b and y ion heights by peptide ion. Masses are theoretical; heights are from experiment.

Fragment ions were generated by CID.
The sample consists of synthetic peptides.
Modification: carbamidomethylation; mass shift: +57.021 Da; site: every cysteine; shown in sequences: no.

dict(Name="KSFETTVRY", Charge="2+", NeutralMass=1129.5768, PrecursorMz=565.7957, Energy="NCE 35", msms=[(182.081,2,"y_1"),(216.134,5,"b_2"),(297.150,2,"b_5^2"),(320.177,1,"y_5^2"),(338.182,8,"y_2"),(347.674,1,"b_6^2"),(363.203,2,"b_3"),(397.208,1,"b_7^2"),(437.251,6,"y_3"),(458.232,2,"y_7^2"),(475.259,32,"b_8^2"),(492.245,7,"b_4"),(501.748,1,"y_8^2"),(538.298,16,"y_4"),(593.293,2,"b_5"),(639.346,32,"y_5"),(694.341,2,"b_6"),(768.389,24,"y_6"),(793.409,3,"b_7"),(915.457,42,"y_7"),(949.510,2,"b_8"),(1002.489,100,"y_8")])

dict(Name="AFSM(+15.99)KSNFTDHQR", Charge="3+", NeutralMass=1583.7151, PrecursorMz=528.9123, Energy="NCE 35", msms=[(175.119,1,"y_1"),(219.113,7,"b_2"),(220.622,7,"y_3^2"),(278.135,1,"y_4^2"),(291.141,1,"b_5^2"),(303.178,5,"y_2"),(306.145,1,"b_3"),(328.659,3,"y_5^2"),(391.679,2,"b_7^2"),(402.193,3,"y_6^2"),(440.236,12,"y_3"),(453.180,1,"b_4"),(459.215,2,"y_7^2"),(465.213,3,"b_8^2"),(502.731,7,"y_8^2"),(515.737,2,"b_9^2"),(555.263,13,"y_4"),(566.778,7,"y_9^2"),(573.250,3,"b_10^2"),(581.275,1,"b_5"),(640.296,7,"y_10^2"),(656.311,13,"y_5"),(668.307,1,"b_6"),(683.812,100,"y_11^2"),(705.809,2,"b_12^2"),(757.346,5,"y_12^2"),(782.350,3,"b_7"),(803.379,2,"y_6"),(917.422,1,"y_7"),(929.419,2,"b_8"),(1004.454,2,"y_8"),(1030.466,1,"b_9"),(1132.549,1,"y_9"),(1145.493,1,"b_10"),(1282.552,1,"b_11")])

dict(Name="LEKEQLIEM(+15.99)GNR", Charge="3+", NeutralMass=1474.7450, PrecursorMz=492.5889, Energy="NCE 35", msms=[(175.119,5,"y_1"),(186.118,1,"b_3^2"),(243.134,16,"b_2"),(247.113,3,"y_4^2"),(250.639,2,"b_4^2"),(289.162,1,"y_2"),(311.634,13,"y_5^2"),(314.669,1,"b_5^2"),(346.183,32,"y_3"),(368.176,21,"y_6^2"),(371.211,16,"b_6^2"),(371.229,16,"b_3"),(424.718,7,"y_7^2"),(427.753,46,"b_7^2"),(493.219,1,"y_4"),(500.271,4,"b_4"),(553.269,4,"y_9^2"),(565.792,7,"b_9^2"),(594.302,2,"b_10^2"),(617.316,58,"y_10^2"),(622.261,100,"y_5"),(628.330,11,"b_5"),(651.324,11,"b_11^2"),(681.838,12,"y_11^2"),(735.345,15,"y_6"),(741.414,43,"b_6"),(848.429,1,"y_7"),(854.498,11,"b_7"),(983.541,1,"b_8")])

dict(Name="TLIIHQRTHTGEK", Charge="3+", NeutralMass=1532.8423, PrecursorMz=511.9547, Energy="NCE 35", msms=[(147.113,1,"y_1"),(215.139,11,"b_2"),(217.616,1,"y_4^2"),(276.155,1,"y_2"),(286.145,1,"y_5^2"),(328.223,4,"b_3"),(333.177,1,"y_3"),(414.720,1,"y_7^2"),(431.767,2,"b_7^2"),(434.225,2,"y_4"),(478.749,9,"y_8^2"),(482.290,2,"b_8^2"),(547.279,15,"y_9^2"),(550.820,2,"b_9^2"),(571.283,1,"y_5"),(578.366,2,"b_5"),(601.344,1,"b_10^2"),(603.821,32,"y_10^2"),(629.854,1,"b_11^2"),(660.363,100,"y_11^2"),(672.331,2,"y_6"),(694.376,8,"b_12^2"),(706.425,1,"b_6"),(716.905,3,"y_12^2"),(828.432,1,"y_7"),(862.526,1,"b_7"),(956.491,1,"y_8")])

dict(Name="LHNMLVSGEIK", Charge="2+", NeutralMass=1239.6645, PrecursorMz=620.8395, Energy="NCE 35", msms=[(251.150,36,"b_2"),(260.197,7,"y_2"),(305.163,1,"b_5^2"),(365.193,9,"b_3"),(373.226,1,"y_7^2"),(389.239,1,"y_3"),(398.213,1,"b_7^2"),(426.723,1,"b_8^2"),(446.261,5,"y_4"),(491.245,1,"b_9^2"),(496.234,6,"b_4"),(533.293,14,"y_5"),(547.787,1,"b_10^2"),(564.298,47,"y_10^2"),(609.318,10,"b_5"),(632.361,14,"y_6"),(708.386,11,"b_6"),(745.445,17,"y_7"),(795.418,3,"b_7"),(852.440,2,"b_8"),(876.486,17,"y_8"),(981.482,13,"b_9"),(990.529,100,"y_9"),(1094.566,6,"b_10"),(1127.588,1,"y_10")])

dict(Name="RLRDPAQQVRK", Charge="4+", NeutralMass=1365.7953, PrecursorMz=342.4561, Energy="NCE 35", msms=[(142.769,1,"b_3^3"),(147.113,2,"y_1"),(152.111,1,"y_2^2"),(181.112,1,"b_4^3"),(201.645,1,"y_3^2"),(220.138,2,"y_5^3"),(237.142,1,"b_6^3"),(243.817,1,"y_6^3"),(265.674,2,"y_4^2"),(270.192,25,"b_2"),(271.164,100,"b_4^2"),(276.168,1,"y_7^3"),(279.828,1,"b_7^3"),(303.214,9,"y_2"),(314.510,3,"y_8^3"),(319.690,9,"b_5^2"),(322.514,2,"b_8^3"),(329.703,3,"y_5^2"),(355.209,10,"b_6^2"),(355.537,5,"b_9^3"),(365.222,3,"y_6^2"),(402.282,11,"y_3"),(404.239,4,"y_10^3"),(407.571,21,"b_10^3"),(413.748,81,"y_7^2"),(419.238,12,"b_7^2"),(426.294,2,"b_3"),(471.262,10,"y_8^2"),(483.267,7,"b_8^2"),(530.341,6,"y_4"),(532.802,1,"b_9^2"),(541.320,1,"b_4"),(549.312,1,"y_9^2"),(605.854,1,"y_10^2"),(658.399,1,"y_5"),(709.410,1,"b_6"),(729.437,1,"y_6")])

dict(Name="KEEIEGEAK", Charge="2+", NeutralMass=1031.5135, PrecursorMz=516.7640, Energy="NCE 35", msms=[(147.113,3,"y_1"),(218.150,52,"y_2"),(258.145,6,"b_2"),(267.132,1,"y_5^2"),(315.161,2,"b_5^2"),(343.671,6,"b_6^2"),(387.187,5,"b_3"),(388.195,4,"y_7^2"),(404.214,22,"y_4"),(408.193,2,"b_7^2"),(443.711,11,"b_8^2"),(452.717,9,"y_8^2"),(500.271,17,"b_4"),(533.257,16,"y_5"),(629.314,16,"b_5"),(646.341,19,"y_6"),(686.336,2,"b_6"),(775.383,54,"y_7"),(815.378,82,"b_7"),(886.415,22,"b_8"),(904.426,100,"y_8")])

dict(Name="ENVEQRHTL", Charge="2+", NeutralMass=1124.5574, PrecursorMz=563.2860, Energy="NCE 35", msms=[(233.150,10,"y_2"),(244.093,10,"b_2"),(327.688,3,"y_5^2"),(343.161,5,"b_3"),(370.208,4,"y_3"),(392.209,2,"y_6^2"),(441.743,16,"y_7^2"),(447.215,22,"b_7^2"),(472.204,5,"b_4"),(497.739,100,"b_8^2"),(498.765,25,"y_8^2"),(526.310,12,"y_4"),(600.262,1,"b_5"),(654.368,27,"y_5"),(756.363,8,"b_6"),(783.411,26,"y_6"),(882.479,9,"y_7"),(893.422,17,"b_7"),(994.470,1,"b_8"),(996.522,1,"y_8")])

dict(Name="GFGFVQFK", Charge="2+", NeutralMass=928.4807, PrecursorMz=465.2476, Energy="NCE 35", msms=[(147.113,1,"y_1"),(205.097,24,"b_2"),(262.119,6,"b_3"),(294.181,8,"y_2"),(334.692,1,"y_5^2"),(363.203,3,"y_6^2"),(409.187,16,"b_4"),(422.240,10,"y_3"),(436.737,3,"y_7^2"),(508.255,7,"b_5"),(521.308,34,"y_4"),(636.314,5,"b_6"),(668.377,11,"y_5"),(725.398,100,"y_6"),(783.382,6,"b_7"),(872.466,1,"y_7")])